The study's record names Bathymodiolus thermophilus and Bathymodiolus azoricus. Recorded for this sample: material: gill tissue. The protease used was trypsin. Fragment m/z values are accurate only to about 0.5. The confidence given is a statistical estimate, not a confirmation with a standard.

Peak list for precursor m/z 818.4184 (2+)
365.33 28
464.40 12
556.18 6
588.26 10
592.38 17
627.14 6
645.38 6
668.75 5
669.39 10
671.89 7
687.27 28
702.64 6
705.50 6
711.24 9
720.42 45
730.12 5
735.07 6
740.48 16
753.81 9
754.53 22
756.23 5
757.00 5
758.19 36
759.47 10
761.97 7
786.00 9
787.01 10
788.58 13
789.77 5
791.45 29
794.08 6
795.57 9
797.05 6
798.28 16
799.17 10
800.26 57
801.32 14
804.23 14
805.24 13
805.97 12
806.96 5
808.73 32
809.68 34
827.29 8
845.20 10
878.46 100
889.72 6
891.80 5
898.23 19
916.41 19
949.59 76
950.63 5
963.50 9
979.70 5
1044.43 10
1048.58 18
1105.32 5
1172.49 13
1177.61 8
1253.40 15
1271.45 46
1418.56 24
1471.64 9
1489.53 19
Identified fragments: y3 +FAK 365.33 | y4 +V 464.40 | y5 +Q 592.38 | y6 +Q 720.42 | y7 +A 791.45 | y8 +S 878.46 | y9 +A 949.59 | y10 +V 1048.58 | y11 +E 1177.61 | y14^2+ +TED 761.97 | b5 588.26 | b6 +V 687.27 | b7 +A 758.19 | b9 +SA 916.41 | b10 +Q 1044.43 | b11 +Q 1172.49 | b12 +V 1271.45 | b13 +F 1418.56 | b6-18 669.39 | b8-18 827.29 | b14-18 1471.64 | prec-18^2+ 809.68 | y9 iso1 950.63
Top candidate: ITEDEVASAQQVFAK [99%]
Mods: none
Monoisotopic mass: 1634.8152 Da
Matched intensity: 57%
Backbone bonds with an ion: 11 of 14
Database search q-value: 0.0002
Precursor neutral mass: 1634.822 Da
Residues whose order the peaks leave open: T2-D4, A14-K15